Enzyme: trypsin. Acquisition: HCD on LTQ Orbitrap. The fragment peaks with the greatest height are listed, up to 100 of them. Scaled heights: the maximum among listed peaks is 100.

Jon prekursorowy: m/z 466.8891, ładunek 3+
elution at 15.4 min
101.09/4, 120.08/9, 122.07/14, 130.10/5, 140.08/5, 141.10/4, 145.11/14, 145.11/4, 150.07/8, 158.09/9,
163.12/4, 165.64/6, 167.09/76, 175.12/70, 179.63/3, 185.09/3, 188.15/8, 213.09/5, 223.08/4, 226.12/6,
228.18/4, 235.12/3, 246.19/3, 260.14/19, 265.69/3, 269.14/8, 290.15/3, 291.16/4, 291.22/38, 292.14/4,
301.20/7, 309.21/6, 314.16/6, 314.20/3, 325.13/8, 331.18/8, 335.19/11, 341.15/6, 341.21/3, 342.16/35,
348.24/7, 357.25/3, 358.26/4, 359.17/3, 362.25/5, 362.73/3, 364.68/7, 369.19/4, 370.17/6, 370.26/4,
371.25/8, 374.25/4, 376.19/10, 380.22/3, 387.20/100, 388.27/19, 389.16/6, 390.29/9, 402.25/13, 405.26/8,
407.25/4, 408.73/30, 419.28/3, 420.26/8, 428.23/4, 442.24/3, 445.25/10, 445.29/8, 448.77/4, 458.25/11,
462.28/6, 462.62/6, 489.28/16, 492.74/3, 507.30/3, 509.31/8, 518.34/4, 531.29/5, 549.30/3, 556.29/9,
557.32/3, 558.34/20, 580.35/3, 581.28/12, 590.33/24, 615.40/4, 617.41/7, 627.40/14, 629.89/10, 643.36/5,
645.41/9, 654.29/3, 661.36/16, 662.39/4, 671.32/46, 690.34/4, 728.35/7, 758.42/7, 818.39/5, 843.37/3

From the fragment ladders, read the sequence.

Precursor (3+) at m/z 466.8891: neutral mass 1397.645 Da.

y-ion series, C-terminus onward, starting at 19.018 (water plus a proton):
y1 175.12: +156.10 = R
y2 290.15: +115.03 = D
y3 387.20: +97.05 = P
y4 581.28: +194.08 = H(+57.02)
y5 728.35: +147.07 = F
y6 843.37: +115.02 = D
MH+ - last y ion: 555.28 = an open gap

The b-ion series, read from the N-terminus, with a start of 1.007 (one proton):
b1 260.14: +259.13 = D with the terminal +144.10
b2 331.18: +71.04 = A
b3 428.23: +97.05 = P
b4 556.29: +128.06 = Q
b5 671.32: +115.03 = D
b6 818.39: +147.07 = F

Calculated mass 1397.645 Da; matched peptide (+144.10)-DAPQDFH(+57.02)PDR.

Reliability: 0.90
Annotated peaks: 387.20 [y3], 175.12 [y1], 671.32 [b5], 260.14 [b1], 145.11 [tag ion], 581.28 [y4], 556.29 [b4], 158.09 [y1-NH3], 120.08 [immonium F], 331.18 [b2], 364.68 [y5(2+)], 728.35 [y5], 341.15 [internal PQD], 370.17 [y3-NH3], 818.39 [b6], 369.19 [y3-H2O], 428.23 [b3], 843.37 [y6], 654.29 [b5-NH3], 290.15 [y2]